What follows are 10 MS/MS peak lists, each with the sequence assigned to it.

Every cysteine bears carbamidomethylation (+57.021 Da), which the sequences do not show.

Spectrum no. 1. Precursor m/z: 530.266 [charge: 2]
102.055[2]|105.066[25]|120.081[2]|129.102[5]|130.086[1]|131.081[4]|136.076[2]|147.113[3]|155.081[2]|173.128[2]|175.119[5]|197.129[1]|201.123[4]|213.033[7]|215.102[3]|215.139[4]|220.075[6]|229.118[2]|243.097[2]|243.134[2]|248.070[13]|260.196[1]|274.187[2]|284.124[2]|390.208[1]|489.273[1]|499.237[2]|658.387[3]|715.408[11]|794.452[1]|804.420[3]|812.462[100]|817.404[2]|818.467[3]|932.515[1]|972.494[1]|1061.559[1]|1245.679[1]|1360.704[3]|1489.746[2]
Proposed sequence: SCPGEGLAIR
Match probability: 0.99
Fragment ions:
| m/z | ion |
|---|---|
| 175.119 | y1+ |
| 658.387 | y6+ |
| 715.408 | y7+ |
| 812.462 | y8+ |
| 972.494 | y9+ |
| 248.070 | b2+ |
| 794.452 | y8-H2O+ |
| 220.075 | a2+ |
| 155.081 | int(PG) |
| 284.124 | int(PGE) |
| 102.055 | imm E |

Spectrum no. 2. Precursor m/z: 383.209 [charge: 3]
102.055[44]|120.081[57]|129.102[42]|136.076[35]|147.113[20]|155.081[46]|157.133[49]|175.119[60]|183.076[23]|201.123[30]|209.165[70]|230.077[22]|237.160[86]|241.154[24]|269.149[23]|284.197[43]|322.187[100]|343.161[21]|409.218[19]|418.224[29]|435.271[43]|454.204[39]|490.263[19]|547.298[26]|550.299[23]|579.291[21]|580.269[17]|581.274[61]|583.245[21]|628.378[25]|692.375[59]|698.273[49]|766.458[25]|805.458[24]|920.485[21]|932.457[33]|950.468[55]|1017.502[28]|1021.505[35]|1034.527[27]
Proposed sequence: LNDILEM[Oxidation]KR
Match probability: 0.99
Fragment ions:
| m/z | ion |
|---|---|
| 175.119 | y1+ |
| 579.291 | y4+ |
| 692.375 | y5+ |
| 805.458 | y6+ |
| 920.485 | y7+ |
| 1034.527 | y8+ |
| 343.161 | b3+ |
| 628.378 | y5-CH4SO+ |
| 1017.502 | y8-NH3+ |
| 102.055 | imm E |

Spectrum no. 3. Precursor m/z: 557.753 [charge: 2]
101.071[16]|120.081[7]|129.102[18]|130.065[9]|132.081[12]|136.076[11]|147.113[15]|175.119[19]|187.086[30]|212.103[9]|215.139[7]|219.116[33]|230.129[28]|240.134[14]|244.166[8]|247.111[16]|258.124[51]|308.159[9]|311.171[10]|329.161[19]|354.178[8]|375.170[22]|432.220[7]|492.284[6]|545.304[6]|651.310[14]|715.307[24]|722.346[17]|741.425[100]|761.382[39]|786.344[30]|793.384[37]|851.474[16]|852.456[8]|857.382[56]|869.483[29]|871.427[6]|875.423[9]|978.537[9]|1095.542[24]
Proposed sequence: AWAAGGSYGM[Oxidation]K
Match probability: 0.90
Fragment ions:
| m/z | ion |
|---|---|
| 147.113 | y1+ |
| 715.307 | y7+ |
| 786.344 | y8+ |
| 857.382 | y9+ |
| 258.124 | b2+ |
| 329.161 | b3+ |
| 129.102 | y1-H2O+ |
| 651.310 | y7-CH4SO+ |
| 722.346 | y8-CH4SO+ |
| 793.384 | y9-CH4SO+ |
| 230.129 | a2+ |
| 136.076 | imm Y |

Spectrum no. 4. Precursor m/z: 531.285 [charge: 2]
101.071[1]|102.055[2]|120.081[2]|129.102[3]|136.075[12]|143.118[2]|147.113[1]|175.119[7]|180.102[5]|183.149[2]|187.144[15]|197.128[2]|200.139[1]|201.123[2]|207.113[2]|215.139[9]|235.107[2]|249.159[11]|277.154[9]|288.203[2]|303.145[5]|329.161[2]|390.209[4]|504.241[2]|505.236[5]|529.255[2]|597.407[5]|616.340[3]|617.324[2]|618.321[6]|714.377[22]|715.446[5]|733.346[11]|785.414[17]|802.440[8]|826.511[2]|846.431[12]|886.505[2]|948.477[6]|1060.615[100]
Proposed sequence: IYAPLEAER
Match probability: 0.99
Fragment ions:
| m/z | ion |
|---|---|
| 175.119 | y1+ |
| 504.241 | y4+ |
| 617.324 | y5+ |
| 714.377 | y6+ |
| 785.414 | y7+ |
| 948.477 | y8+ |
| 277.154 | b2+ |
| 249.159 | a2+ |
| 102.055 | imm E |
| 136.075 | imm Y |

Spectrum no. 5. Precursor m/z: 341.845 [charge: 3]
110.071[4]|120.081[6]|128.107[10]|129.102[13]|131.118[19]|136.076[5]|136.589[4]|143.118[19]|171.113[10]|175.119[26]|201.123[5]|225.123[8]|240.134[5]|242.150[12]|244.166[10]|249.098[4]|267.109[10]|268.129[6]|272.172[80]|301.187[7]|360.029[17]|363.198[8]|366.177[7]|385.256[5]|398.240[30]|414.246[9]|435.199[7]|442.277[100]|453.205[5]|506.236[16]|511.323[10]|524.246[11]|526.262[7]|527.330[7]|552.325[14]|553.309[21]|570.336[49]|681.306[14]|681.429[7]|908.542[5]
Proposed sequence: EHVSALDPR
Match probability: 0.99
Fragment ions:
| m/z | ion |
|---|---|
| 175.119 | y1+ |
| 272.172 | y2+ |
| 136.589 | y2++ |
| 267.109 | b2+ |
| 366.177 | b3+ |
| 453.205 | b4+ |
| 524.246 | b5+ |
| 553.309 | y5-H2O+ |
| 249.098 | b2-H2O+ |
| 435.199 | b4-H2O+ |
| 506.236 | b5-H2O+ |
| 110.071 | imm H |

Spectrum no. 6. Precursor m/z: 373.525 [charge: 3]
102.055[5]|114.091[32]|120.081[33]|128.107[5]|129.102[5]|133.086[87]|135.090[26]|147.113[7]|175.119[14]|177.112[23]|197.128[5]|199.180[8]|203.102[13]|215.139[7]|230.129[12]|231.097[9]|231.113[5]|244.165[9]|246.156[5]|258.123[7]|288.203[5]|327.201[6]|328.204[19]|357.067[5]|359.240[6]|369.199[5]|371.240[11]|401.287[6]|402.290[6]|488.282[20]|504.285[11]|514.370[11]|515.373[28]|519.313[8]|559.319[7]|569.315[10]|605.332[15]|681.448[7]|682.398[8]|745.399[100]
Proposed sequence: FSSDLSIHGR
Match probability: 0.90
Fragment ions:
| m/z | ion |
|---|---|
| 175.119 | y1+ |
| 369.199 | y3+ |
| 569.315 | y5+ |
| 682.398 | y6+ |
| 120.081 | imm F |

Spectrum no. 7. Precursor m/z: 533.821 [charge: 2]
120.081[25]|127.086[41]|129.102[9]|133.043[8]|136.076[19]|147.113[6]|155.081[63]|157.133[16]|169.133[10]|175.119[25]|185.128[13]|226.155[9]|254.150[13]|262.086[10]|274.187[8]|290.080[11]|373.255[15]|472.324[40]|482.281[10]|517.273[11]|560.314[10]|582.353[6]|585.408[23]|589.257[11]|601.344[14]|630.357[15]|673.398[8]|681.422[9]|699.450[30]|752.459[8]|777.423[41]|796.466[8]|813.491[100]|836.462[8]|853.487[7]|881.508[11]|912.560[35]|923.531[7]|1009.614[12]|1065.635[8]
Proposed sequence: GPVNNIVVVR
Match probability: 0.99
Fragment ions:
| m/z | ion |
|---|---|
| 175.119 | y1+ |
| 274.187 | y2+ |
| 373.255 | y3+ |
| 472.324 | y4+ |
| 585.408 | y5+ |
| 699.450 | y6+ |
| 813.491 | y7+ |
| 912.560 | y8+ |
| 1009.614 | y9+ |
| 155.081 | b2+ |
| 254.150 | b3+ |
| 796.466 | y7-NH3+ |
| 127.086 | a2+ |
| 226.155 | a3+ |

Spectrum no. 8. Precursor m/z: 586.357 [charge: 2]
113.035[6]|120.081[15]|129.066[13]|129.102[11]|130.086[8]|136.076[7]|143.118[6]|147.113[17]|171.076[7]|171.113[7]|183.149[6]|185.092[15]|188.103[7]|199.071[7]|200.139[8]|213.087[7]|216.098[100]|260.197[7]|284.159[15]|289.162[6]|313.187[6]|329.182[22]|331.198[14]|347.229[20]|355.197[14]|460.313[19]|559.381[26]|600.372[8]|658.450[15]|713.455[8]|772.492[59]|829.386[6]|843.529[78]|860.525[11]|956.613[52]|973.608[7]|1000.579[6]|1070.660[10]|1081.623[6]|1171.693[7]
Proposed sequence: TNLANVVLSLK
Match probability: 0.99
Fragment ions:
| m/z | ion |
|---|---|
| 147.113 | y1+ |
| 260.197 | y2+ |
| 347.229 | y3+ |
| 460.313 | y4+ |
| 559.381 | y5+ |
| 658.450 | y6+ |
| 772.492 | y7+ |
| 843.529 | y8+ |
| 956.613 | y9+ |
| 1070.660 | y10+ |
| 216.098 | b2+ |
| 329.182 | b3+ |
| 129.102 | y1-H2O+ |
| 130.086 | y1-NH3+ |
| 199.071 | b2-NH3+ |
| 188.103 | a2+ |
| 313.187 | int(NVV) |

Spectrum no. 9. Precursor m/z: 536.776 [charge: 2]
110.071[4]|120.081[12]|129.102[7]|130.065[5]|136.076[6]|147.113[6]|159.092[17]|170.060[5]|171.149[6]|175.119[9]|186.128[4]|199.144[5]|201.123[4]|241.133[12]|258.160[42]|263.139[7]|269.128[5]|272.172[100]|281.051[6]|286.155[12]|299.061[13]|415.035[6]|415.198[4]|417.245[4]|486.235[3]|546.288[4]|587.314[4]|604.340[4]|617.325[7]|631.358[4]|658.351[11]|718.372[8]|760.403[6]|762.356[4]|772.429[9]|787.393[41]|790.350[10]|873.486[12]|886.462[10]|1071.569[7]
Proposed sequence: WVEALSDPR
Match probability: 0.99
Fragment ions:
| m/z | ion |
|---|---|
| 175.119 | y1+ |
| 272.172 | y2+ |
| 587.314 | y5+ |
| 658.351 | y6+ |
| 787.393 | y7+ |
| 886.462 | y8+ |
| 286.155 | b2+ |
| 415.198 | b3+ |
| 486.235 | b4+ |
| 258.160 | a2+ |
| 201.123 | int(LS) |
| 159.092 | imm W |

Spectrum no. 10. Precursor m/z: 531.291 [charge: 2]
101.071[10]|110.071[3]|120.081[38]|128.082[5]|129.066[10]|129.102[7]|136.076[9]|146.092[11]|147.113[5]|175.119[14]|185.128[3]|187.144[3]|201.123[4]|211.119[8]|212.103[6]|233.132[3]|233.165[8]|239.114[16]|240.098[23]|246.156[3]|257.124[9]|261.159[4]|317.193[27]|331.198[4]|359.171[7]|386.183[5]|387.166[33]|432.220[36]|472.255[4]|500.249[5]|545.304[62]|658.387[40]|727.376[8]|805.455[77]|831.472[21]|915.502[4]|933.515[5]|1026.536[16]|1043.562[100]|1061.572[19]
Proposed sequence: QQFLLDAAR
Match probability: 0.99
Fragment ions:
| m/z | ion |
|---|---|
| 175.119 | y1+ |
| 246.156 | y2+ |
| 317.193 | y3+ |
| 432.220 | y4+ |
| 545.304 | y5+ |
| 658.387 | y6+ |
| 805.455 | y7+ |
| 933.515 | y8+ |
| 257.124 | b2+ |
| 915.502 | y8-H2O+ |
| 239.114 | b2-H2O+ |
| 240.098 | b2-NH3+ |
| 386.183 | b3-H2O+ |
| 387.166 | b3-NH3+ |
| 500.249 | b4-NH3+ |
| 727.376 | b6-H2O+ |
| 101.071 | a1+ |
| 1061.572 | p+ |
| 233.165 | int(FL-CO) |
| 261.159 | int(FL) |
| 120.081 | imm F |

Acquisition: The sample was prepared from Nicotiana benthamiana. The proteins underwent trypsin digestion. These are deconvoluted peaks, so an ion of higher charge, the precursor included, can appear at its 1+ m/z.